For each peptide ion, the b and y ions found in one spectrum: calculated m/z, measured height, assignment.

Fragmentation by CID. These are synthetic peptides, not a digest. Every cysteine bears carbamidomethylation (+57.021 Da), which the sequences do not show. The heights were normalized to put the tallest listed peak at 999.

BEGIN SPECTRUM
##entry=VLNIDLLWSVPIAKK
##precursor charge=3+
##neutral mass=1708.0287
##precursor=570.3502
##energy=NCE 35
Product m/z, I(rel), ion
213.160, 47, b2
230.168, 1, y4++
275.208, 1, y2
278.694, 1, y5++
327.203, 14, b3
328.229, 4, y6++
346.245, 1, y3
371.745, 1, y7++
440.287, 5, b4
459.329, 1, y4
464.784, 9, y8++
521.326, 3, y9++
555.314, 2, b5
556.382, 20, y5
635.382, 58, y11++
655.450, 2, y6
668.398, 2, b6
691.924, 42, y12++
742.482, 8, y7
748.945, 999, y13++
781.482, 4, b7
805.487, 126, y14++
928.561, 6, y8
967.561, 1, b8
1041.646, 1, y9
1054.593, 1, b9
1153.662, 1, b10
1154.730, 1, y10
1269.757, 1, y11
1434.836, 1, b13
END SPECTRUM

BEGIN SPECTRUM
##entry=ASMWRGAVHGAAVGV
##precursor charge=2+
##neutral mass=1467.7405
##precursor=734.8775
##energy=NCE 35
Product m/z, I(rel), ion
274.176, 8, y3
290.117, 2, b3
345.213, 9, y4
355.203, 10, y8++
416.250, 9, y5
419.233, 5, y10++
430.216, 6, b8++
473.272, 20, y6
476.196, 14, b4
497.283, 2, y11++
498.745, 68, b9++
527.256, 78, b10++
562.775, 322, b11++
590.323, 26, y12++
598.293, 999, b12++
610.331, 82, y7
632.297, 31, b5
647.827, 668, b13++
655.843, 19, y13++
676.338, 346, b14++
689.319, 22, b6
699.359, 28, y14++
709.399, 22, y8
760.356, 38, b7
780.436, 5, y9
837.458, 9, y10
859.424, 128, b8
993.559, 6, y11
996.483, 126, b9
1053.505, 22, b10
1124.542, 32, b11
1179.638, 5, y12
1195.579, 13, b12
1351.669, 3, b14
END SPECTRUM

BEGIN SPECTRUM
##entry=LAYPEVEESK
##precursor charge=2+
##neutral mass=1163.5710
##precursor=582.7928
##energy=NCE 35
Product m/z, I(rel), ion
185.128, 44, b2
234.145, 19, y2
348.192, 182, b3
363.187, 8, y3
409.201, 55, y7++
445.245, 7, b4
490.732, 865, y8++
492.230, 37, y4
526.251, 5, y9++
574.287, 27, b5
591.298, 10, y5
673.356, 17, b6
720.341, 21, y6
802.398, 10, b7
817.394, 999, y7
931.441, 21, b8
980.457, 298, y8
1018.473, 6, b9
1051.494, 25, y9
END SPECTRUM

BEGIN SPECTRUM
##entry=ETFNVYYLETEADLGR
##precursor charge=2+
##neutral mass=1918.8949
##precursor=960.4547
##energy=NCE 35
Product m/z, I(rel), ion
345.224, 120, y3
378.166, 6, b3
460.251, 146, y4
492.209, 27, b4
502.256, 3, y9++
531.289, 214, y5
591.277, 228, b5
660.331, 204, y6
665.320, 6, y11++
714.854, 6, y12++
754.341, 143, b6
761.379, 470, y7
845.410, 59, y14++
890.421, 578, y8
895.933, 6, y15++
917.404, 152, b7
1003.505, 572, y9
1030.488, 134, b8
1159.531, 118, b9
1166.569, 698, y10
1260.578, 55, b10
1329.632, 999, y11
1389.621, 45, b11
1428.701, 74, y12
1460.658, 70, b12
1542.743, 45, y13
1575.685, 48, b13
1688.769, 48, b14
1689.812, 72, y14
1745.791, 11, b15
END SPECTRUM

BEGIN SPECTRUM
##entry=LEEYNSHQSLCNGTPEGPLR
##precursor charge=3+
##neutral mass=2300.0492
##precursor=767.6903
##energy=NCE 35
Product m/z, I(rel), ion
243.134, 30, b2
288.203, 2, y2
334.690, 115, y6++
372.177, 20, b3
385.214, 22, y7++
385.256, 22, y3
442.277, 104, y4
470.746, 4, y9++
501.220, 9, b8++
535.240, 18, b4
544.736, 15, b9++
550.761, 58, y10++
571.320, 23, y5
601.278, 54, b10++
607.303, 24, y11++
649.283, 12, b5
668.373, 999, y6
681.293, 147, b11++
714.849, 22, y13++
736.315, 14, b6
738.315, 115, b12++
769.420, 1, y7
783.378, 17, y14++
817.349, 519, b14++
826.442, 106, y8
865.876, 11, b15++
873.374, 20, b7
883.916, 55, y16++
930.397, 19, b16++
940.485, 81, y9
965.447, 71, y17++
1001.432, 23, b8
1007.434, 3, b18++
1029.969, 240, y18++
1063.976, 10, b19++
1088.464, 35, b9
1094.490, 15, y19++
1100.515, 53, y10
1201.548, 64, b10
1213.599, 6, y11
1300.631, 1, y12
1361.579, 21, b11
1428.690, 1, y13
1475.622, 6, b12
1532.643, 2, b13
1633.691, 24, b14
END SPECTRUM

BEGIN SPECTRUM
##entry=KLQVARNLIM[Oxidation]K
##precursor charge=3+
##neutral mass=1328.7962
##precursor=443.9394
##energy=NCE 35
Product m/z, I(rel), ion
147.113, 40, y1
235.160, 5, b4++
242.186, 41, b2
294.148, 57, y2
348.729, 20, b6++
370.245, 13, b3
395.734, 29, y6++
405.751, 27, b7++
407.232, 35, y3
431.252, 32, y7++
462.293, 67, b8++
469.313, 15, b4
480.787, 170, y8++
518.835, 105, b9++
520.316, 11, y4
540.350, 14, b5
544.816, 564, y9++
592.353, 266, b10++
601.358, 999, y10++
634.359, 23, y5
696.452, 2, b6
790.460, 1, y6
810.494, 4, b7
861.497, 7, y7
923.578, 1, b8
960.566, 10, y8
1036.663, 4, b9
END SPECTRUM

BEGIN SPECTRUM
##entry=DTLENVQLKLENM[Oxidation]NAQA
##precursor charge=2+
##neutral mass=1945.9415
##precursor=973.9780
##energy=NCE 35
Product m/z, I(rel), ion
289.151, 3, y3
330.166, 5, b3
403.194, 45, y4
459.209, 41, b4
521.282, 5, b9++
550.229, 57, y5
573.251, 25, b5
574.292, 18, y10++
577.824, 4, b10++
638.322, 13, y11++
642.346, 14, b11++
664.272, 292, y6
672.320, 263, b6
687.856, 7, y12++
699.367, 8, b12++
744.877, 18, y13++
793.315, 149, y7
800.378, 144, b7
809.399, 44, y14++
829.906, 120, b14++
865.425, 663, b15++
865.941, 663, y15++
906.399, 303, y8
913.463, 444, b8
916.465, 120, y16++
929.454, 999, b16++
1034.494, 564, y9
1041.557, 107, b9
1147.578, 167, y10
1154.642, 259, b10
1275.636, 283, y11
1283.684, 634, b11
1374.705, 44, y12
1397.727, 140, b12
1488.748, 55, y13
1544.762, 174, b13
1617.790, 7, y14
1658.805, 72, b14
1729.843, 213, b15
1730.874, 121, y15
END SPECTRUM

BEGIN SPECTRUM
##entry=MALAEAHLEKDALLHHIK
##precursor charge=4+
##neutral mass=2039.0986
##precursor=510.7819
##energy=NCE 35
Product m/z, I(rel), ion
147.113, 1, y1
199.132, 1, y3++
203.085, 92, b2
260.197, 6, y2
267.661, 3, y4++
316.169, 45, b3
316.187, 45, y8+++
324.203, 2, y5++
358.885, 5, y9+++
362.676, 4, b7++
365.527, 2, b10+++
380.745, 2, y6++
387.206, 10, b4
397.256, 10, y3
416.264, 56, y7++
427.548, 5, b12+++
465.243, 11, b13+++
473.777, 25, y8++
483.739, 6, b9++
502.938, 26, b14+++
516.249, 4, b5
534.315, 28, y4
537.825, 7, y9++
547.787, 1, b10++
551.974, 75, y14+++
575.653, 359, y15+++
587.286, 4, b6
594.310, 12, b16+++
602.346, 13, y10++
605.300, 26, b11++
613.348, 999, y16+++
632.005, 40, b17+++
637.027, 712, y17+++
640.819, 8, b12++
647.399, 17, y5
658.888, 34, y11++
697.361, 3, b13++
724.345, 2, b7
727.417, 14, y12++
753.903, 2, b14++
760.483, 6, y6
762.936, 19, y13++
827.457, 22, y14++
831.520, 2, y7
837.429, 1, b8
862.976, 22, y15++
919.518, 1, y16++
946.547, 1, y8
947.504, 1, b17++
966.471, 1, b9
END SPECTRUM

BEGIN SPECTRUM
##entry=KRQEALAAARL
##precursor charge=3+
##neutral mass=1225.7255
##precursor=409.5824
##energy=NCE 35
Product m/z, I(rel), ion
132.102, 5, y1
143.105, 12, b2++
144.605, 1, y2++
180.124, 2, y3++
215.642, 1, y4++
251.161, 43, y5++
271.656, 53, b4++
285.203, 40, b2
288.203, 17, y2
307.174, 4, b5++
307.703, 220, y6++
343.221, 123, y7++
359.240, 268, y3
399.235, 155, b7++
413.262, 20, b3
430.277, 752, y4
434.754, 96, b8++
470.272, 15, b9++
471.772, 4, y9++
501.314, 999, y5
542.305, 81, b4
548.323, 49, b10++
549.823, 97, y10++
613.342, 139, b5
614.398, 256, y6
685.436, 62, y7
726.426, 55, b6
797.463, 9, b7
814.478, 1, y8
868.500, 1, b8
939.537, 1, b9
942.537, 1, y9
END SPECTRUM

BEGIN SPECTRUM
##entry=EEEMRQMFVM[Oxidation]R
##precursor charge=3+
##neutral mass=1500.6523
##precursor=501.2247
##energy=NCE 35
Product m/z, I(rel), ion
161.581, 1, y2++
175.119, 30, y1
211.115, 49, y3++
259.092, 22, b2
284.649, 163, y4++
322.154, 158, y2
338.142, 15, b5++
350.169, 59, y5++
388.135, 17, b3
402.171, 14, b6++
414.199, 50, y6++
421.223, 891, y3
467.691, 26, b7++
492.249, 570, y7++
519.176, 176, b4
541.226, 28, b8++
557.770, 265, y8++
568.291, 999, y4
622.291, 194, y9++
664.278, 4, b10++
675.277, 14, b5
686.812, 6, y10++
699.332, 170, y5
803.335, 3, b6
827.390, 26, y6
934.376, 3, b7
1081.444, 2, b8
END SPECTRUM

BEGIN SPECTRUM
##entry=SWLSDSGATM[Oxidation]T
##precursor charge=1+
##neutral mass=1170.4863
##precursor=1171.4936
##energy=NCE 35
Product m/z, I(rel), ion
368.149, 25, y3
387.203, 10, b3
439.186, 18, y4
474.235, 14, b4
496.207, 62, y5
583.239, 235, y6
589.262, 21, b5
676.294, 48, b6
698.266, 137, y7
733.315, 70, b7
785.298, 373, y8
804.352, 443, b8
898.382, 608, y9
905.400, 408, b9
1052.435, 999, b10
1084.462, 18, y10
END SPECTRUM

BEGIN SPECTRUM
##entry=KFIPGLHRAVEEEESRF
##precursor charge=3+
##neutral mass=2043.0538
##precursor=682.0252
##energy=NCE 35
Product m/z, I(rel), ion
195.131, 1, b3++
205.113, 1, y3++
272.168, 1, b5++
276.171, 7, b2
322.187, 1, y2
334.156, 1, y5++
389.255, 48, b3
397.240, 1, b7++
409.219, 36, y3
463.199, 1, y7++
475.290, 5, b8++
486.307, 2, b4
510.809, 2, b9++
538.262, 10, y4
543.329, 2, b5
560.343, 10, b10++
624.864, 15, b11++
626.302, 10, y10++
656.413, 4, b6
667.305, 11, y5
689.385, 2, b12++
694.831, 13, y11++
751.373, 6, y12++
753.907, 10, b13++
779.884, 37, y13++
793.472, 3, b7
796.347, 16, y6
818.428, 45, b14++
828.410, 999, y14++
861.944, 2, b15++
884.952, 216, y15++
925.390, 10, y7
949.573, 11, b8
958.487, 361, y16++
1020.610, 7, b9
1024.458, 3, y8
1095.495, 5, y9
1119.679, 2, b10
1248.721, 5, b11
1251.596, 1, y10
END SPECTRUM

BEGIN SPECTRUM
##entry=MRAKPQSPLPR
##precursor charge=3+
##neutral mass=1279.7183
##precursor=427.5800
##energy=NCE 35
Product m/z, I(rel), ion
175.119, 42, y1
180.097, 7, b3++
193.132, 1, y3++
241.658, 81, y4++
244.144, 11, b4++
272.172, 130, y2
285.174, 23, y5++
288.149, 62, b2
292.671, 65, b5++
349.203, 80, y6++
356.700, 31, b6++
385.256, 90, y3
397.730, 114, y7++
400.216, 159, b7++
448.742, 21, b8++
461.777, 15, y8++
482.309, 999, y4
487.281, 261, b4
497.296, 65, y9++
505.284, 156, b9++
569.341, 540, y5
575.346, 51, y10++
584.334, 26, b5
697.399, 59, y6
712.392, 40, b6
794.452, 45, y7
799.424, 19, b7
896.477, 2, b8
922.547, 2, y8
993.584, 1, y9
1009.561, 1, b9
END SPECTRUM

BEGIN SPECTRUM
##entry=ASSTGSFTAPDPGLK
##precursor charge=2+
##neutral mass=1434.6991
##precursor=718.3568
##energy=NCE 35
Product m/z, I(rel), ion
246.108, 5, b3
260.197, 13, y2
317.218, 23, y3
347.156, 22, b4
349.198, 6, y7++
399.721, 4, y8++
404.178, 14, b5
414.271, 972, y4
473.256, 38, y9++
491.210, 25, b6
516.772, 9, y10++
529.298, 33, y5
545.282, 16, y11++
595.806, 66, y12++
626.351, 999, y6
638.278, 68, b7
639.322, 171, y13++
682.838, 27, y14++
697.388, 512, y7
739.326, 86, b8
798.436, 602, y8
810.363, 281, b9
907.416, 12, b10
945.504, 268, y9
1022.443, 762, b11
1032.536, 166, y10
1089.557, 226, y11
1119.495, 3, b12
1176.517, 13, b13
1190.605, 26, y12
1277.637, 10, y13
1289.601, 67, b14
END SPECTRUM